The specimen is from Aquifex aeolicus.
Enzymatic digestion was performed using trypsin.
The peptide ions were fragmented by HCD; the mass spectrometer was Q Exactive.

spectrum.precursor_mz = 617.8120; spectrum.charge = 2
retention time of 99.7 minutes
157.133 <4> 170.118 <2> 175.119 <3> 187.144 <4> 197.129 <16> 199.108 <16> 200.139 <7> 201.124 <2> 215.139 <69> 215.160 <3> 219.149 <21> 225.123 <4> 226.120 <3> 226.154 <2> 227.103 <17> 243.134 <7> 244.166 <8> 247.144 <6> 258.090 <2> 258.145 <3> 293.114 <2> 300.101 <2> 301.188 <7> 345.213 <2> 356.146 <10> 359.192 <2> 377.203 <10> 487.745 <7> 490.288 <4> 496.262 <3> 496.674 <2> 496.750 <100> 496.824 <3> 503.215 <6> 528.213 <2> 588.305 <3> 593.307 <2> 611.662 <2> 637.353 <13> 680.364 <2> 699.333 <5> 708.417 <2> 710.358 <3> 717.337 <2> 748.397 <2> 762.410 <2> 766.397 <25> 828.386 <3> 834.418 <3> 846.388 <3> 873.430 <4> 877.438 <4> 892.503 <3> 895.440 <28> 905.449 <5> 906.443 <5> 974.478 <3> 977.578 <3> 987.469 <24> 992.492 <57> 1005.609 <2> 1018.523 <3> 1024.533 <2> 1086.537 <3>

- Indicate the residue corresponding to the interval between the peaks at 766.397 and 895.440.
  The gap amounts to 129.043; the matching residue is glutamate (E) at residue mass 129.043.

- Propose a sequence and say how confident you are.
  EIPEEFLTEK
Estimated probability: 0.99

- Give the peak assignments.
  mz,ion
496.750,y8^2+
215.139,a2
992.492,y8
895.440,y7
766.397,y6
227.103,int(PE)
199.108,int(PE-CO)
637.353,y5
377.203,y3
356.146,int(PEE)
243.134,b2
487.745,y8-H2O^2+
503.215,int(PEEF)
490.288,y4
225.123,b2-H2O
877.438,y7-H2O
258.145,y2-H2O
974.478,y8-H2O
359.192,y3-H2O

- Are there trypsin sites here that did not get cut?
  Missed cleavages: none.

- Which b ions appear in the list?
  b2.